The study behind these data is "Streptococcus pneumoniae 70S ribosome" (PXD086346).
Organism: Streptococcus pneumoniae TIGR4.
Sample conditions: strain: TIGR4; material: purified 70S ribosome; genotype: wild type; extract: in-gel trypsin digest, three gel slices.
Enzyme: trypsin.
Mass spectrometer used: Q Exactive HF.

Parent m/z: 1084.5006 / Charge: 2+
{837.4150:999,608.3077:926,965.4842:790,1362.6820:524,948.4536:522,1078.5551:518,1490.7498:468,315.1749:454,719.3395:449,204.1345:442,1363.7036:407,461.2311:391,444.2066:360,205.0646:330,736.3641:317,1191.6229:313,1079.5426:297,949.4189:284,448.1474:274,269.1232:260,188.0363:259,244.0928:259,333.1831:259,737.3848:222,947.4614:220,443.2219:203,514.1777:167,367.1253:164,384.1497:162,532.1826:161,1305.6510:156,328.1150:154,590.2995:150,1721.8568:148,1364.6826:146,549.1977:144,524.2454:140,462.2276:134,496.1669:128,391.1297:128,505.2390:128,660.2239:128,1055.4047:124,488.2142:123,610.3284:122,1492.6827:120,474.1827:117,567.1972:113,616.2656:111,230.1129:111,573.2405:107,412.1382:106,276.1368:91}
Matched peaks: 204.1345 -> y2, 333.1831 -> y3, 461.2311 -> y4, 608.3077 -> y5, 736.3641 -> y6, 837.4150 -> y7, 965.4842 -> y8, 1078.5551 -> y9, 1191.6229 -> y10, 1362.6820 -> y12, 1490.7498 -> y14, 205.0646 -> b2, 448.1474 -> b4, 549.1977 -> b5, 443.2219 -> y4-H2O, 444.2066 -> y4-NH3, 590.2995 -> y5-H2O, 719.3395 -> y6-NH3, 947.4614 -> y8-H2O, 948.4536 -> y8-NH3, 737.3848 -> y14-NH3++, 269.1232 -> b3-CH4SO, 384.1497 -> b4-CH4SO, 660.2239 -> b6-H2O, 230.1129 -> int. QT, 244.0928 -> int. QD, 276.1368 -> int. QF, 391.1297 -> int. M(ox)QD, 474.1827 -> int. QDTE, 505.2390 -> int. QTQF
Match: GM(ox)QDTEGAGNLIQTQFQEGK
Probability correct: 0.99
Formula: C89H142N26O35S; Calculated monoisotopic mass: 2166.9852 Da; Precursor mass error: +0.7 ppm; Bond coverage: 14 of 19; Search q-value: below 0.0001; Neutral mass: 2166.987 Da; Order not fixed by the main ion series: G1-M2, Q3-D4, G7-A8, G9-N10, G19-K20